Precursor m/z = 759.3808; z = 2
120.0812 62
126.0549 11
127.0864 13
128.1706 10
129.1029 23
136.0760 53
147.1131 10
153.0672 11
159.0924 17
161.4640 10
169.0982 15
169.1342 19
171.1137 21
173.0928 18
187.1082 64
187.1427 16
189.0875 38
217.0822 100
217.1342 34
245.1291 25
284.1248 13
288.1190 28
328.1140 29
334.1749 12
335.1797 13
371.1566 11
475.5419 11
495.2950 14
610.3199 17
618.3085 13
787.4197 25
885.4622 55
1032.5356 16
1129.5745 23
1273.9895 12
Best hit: SEATPFPGLNIDEK
Chance of being right: 0.99
Molecular formula: C67H104N16O24
Mass error: +4.0 ppm
Intensity explained: 59%
Bond coverage: 7 of 13
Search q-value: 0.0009
Peptide ends: one end was not made by the enzyme
Labelled peaks: 217.0822 is b2, 120.0812 is imm. F, 885.4622 is y8, 189.0875 is a2, 217.1342 is int PF-CO, 288.1190 is b3, 245.1291 is int PF, 1129.5745 is y10, 129.1029 is y1-H2O, 171.1137 is int GL, 173.0928 is int AT, 610.3199 is int PGLNID, 1032.5356 is y9, 495.2950 is int PGLNI, 618.3085 is y5, 371.1566 is b4-H2O, 147.1131 is y1

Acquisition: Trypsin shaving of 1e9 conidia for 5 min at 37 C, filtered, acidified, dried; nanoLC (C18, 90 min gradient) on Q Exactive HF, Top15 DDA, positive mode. Recorded for this sample: material: conidial surface peptides (trypsin shaving); medium: potato dextrose agar. The protein sample was treated with trypsin for digestion. Acquisition instrument: Q Exactive HF.